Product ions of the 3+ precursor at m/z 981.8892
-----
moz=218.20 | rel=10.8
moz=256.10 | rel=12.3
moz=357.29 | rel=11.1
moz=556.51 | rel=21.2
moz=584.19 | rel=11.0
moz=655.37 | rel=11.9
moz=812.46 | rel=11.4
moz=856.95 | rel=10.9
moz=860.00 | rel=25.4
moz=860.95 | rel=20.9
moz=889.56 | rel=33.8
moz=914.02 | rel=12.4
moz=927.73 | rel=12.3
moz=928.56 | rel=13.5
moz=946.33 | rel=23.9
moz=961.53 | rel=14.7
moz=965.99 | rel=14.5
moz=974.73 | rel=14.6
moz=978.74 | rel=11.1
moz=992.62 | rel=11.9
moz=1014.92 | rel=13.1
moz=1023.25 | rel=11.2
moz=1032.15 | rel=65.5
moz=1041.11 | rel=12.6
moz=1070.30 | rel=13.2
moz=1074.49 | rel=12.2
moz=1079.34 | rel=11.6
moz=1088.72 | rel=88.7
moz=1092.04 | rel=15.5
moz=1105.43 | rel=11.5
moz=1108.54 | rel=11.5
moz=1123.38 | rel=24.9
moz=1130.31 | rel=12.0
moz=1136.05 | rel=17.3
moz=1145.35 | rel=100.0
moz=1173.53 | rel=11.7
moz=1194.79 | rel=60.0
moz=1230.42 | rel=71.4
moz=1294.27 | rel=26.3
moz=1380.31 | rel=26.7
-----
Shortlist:
#1 ALATQAVLLTALGNSSPVKFNTGTTGVIAK - 0.90
Modifications: none; Error: +0.6 ppm; Bonds covered: 13 of 29; Source protein: Peptidase M16 N-terminal domain-containing protein (ucr-2.2, Q22370); Protein positions: 266-295; Precursor neutral mass: 2942.646 Da; Order taken from the database: A1-L2, T10-A11, G13-K19, N21-I28, A29-K30
Annotation: y2 at 218.20; b3 at 256.10; b4 at 357.29; b6 at 556.51; b7 at 655.37; y18++ at 889.56; y19++ at 946.33; y10 at 961.53; y21-H2O++ at 1023.25; y21++ at 1032.15; y22++ at 1088.72; y11 at 1108.54; y23++ at 1145.35; y24++ at 1194.79; y25++ at 1230.42; y26++ at 1294.27; y28++ at 1380.31

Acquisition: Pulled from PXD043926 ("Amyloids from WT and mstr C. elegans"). Sample organism: Caenorhabditis elegans. The study profiles the amyloid proteome of Caenorhabditis elegans, comparing wild-type (N2) worms with an mstr strain. Amyloids were enriched from young adult worms and analysed by bottom-up proteomics. Sample details: strain: N2; genotype: wild type; material: whole worms; time: young adult; extract: amyloid enrichment (water-recovered, NaCl-precipitated insoluble fraction). Digestion: trypsin. Peptides were fragmented with HCD and the spectra were recorded on Orbitrap Fusion Lumos. Fragments were measured at unit resolution, so match them within 0.5 m/z.